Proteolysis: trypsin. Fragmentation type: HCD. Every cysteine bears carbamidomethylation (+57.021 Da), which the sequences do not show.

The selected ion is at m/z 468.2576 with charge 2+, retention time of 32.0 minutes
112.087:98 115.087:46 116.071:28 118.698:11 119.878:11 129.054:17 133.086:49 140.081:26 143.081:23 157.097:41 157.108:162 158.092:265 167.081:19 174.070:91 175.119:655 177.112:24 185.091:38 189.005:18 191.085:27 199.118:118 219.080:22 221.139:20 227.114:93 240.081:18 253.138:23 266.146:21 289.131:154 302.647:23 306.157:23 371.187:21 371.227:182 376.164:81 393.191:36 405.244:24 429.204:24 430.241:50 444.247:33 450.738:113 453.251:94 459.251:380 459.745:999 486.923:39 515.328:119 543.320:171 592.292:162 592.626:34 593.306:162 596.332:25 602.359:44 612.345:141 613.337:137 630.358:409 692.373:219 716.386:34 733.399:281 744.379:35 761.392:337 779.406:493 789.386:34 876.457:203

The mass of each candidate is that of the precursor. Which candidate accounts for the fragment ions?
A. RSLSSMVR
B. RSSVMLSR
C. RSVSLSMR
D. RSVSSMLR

C.

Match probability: 0.99
Ions assigned:
y1 175.119
y2 306.157
y3 393.191
y5 593.306
y6 692.373
y7 779.406
b4 430.241
b5 543.320
b6 630.358
b7 761.392
y1-H2O 157.108
y1-NH3 158.092
y2-NH3 289.131
y3-NH3 376.164
b2-NH3 227.114
b6-H2O 612.345
b6-NH3 613.337
b7-NH3 744.379
a5 515.328
a6 602.359
a7 733.399
p-H2O++ 459.251
p-NH3++ 459.745
int. SM-CO 191.085
int. SM 219.080
immonium R-NH3 112.087